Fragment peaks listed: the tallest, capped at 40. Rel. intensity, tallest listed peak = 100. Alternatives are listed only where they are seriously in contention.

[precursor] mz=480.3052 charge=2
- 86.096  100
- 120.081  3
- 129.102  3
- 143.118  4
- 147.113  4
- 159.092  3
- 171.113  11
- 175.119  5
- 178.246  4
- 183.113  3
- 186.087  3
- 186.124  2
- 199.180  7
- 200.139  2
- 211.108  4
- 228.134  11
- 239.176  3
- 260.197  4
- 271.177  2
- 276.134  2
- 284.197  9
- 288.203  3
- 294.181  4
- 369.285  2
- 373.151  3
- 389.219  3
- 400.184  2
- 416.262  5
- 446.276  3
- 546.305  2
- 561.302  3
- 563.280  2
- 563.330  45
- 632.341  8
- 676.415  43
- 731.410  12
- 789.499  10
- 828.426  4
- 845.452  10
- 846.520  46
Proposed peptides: {"IGIIFQIR": "99%"}
Modifications: none
Formula: C46H78N12O10
Calculated mass: 958.5964 Da
Precursor mass error: -0.6 ppm
Share of listed intensity explained: 73%
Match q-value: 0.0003
Neutral mass: 958.596 Da
Peaks accounted for: immonium L/I at 86.096; immonium F at 120.081; a2 at 143.118; b2 at 171.113; y1 at 175.119; y2-NH3 at 271.177; int(FQ) at 276.134; b3 at 284.197; y2 at 288.203; int(IFQ) at 389.219; y3 at 416.262; y4-NH3 at 546.305; y4 at 563.330; y5 at 676.415; y6 at 789.499; y7 at 846.520
Likely co-fragmented peptide: INVADWLK, 2+, precursor 479.77. Ions: y1 at 147.113; b2 at 228.134; y2 at 260.197; y3 at 446.276; y4 at 561.302; y5 at 632.341; y6 at 731.410; y7 at 845.452

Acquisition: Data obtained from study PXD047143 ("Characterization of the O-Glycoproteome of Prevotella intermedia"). The sample was obtained from Prevotella intermedia ATCC 25611 = DSM 20706. Conditions of this sample: strain: ATCC 25611. The protease used was trypsin. Spectrometer: Orbitrap Fusion Lumos.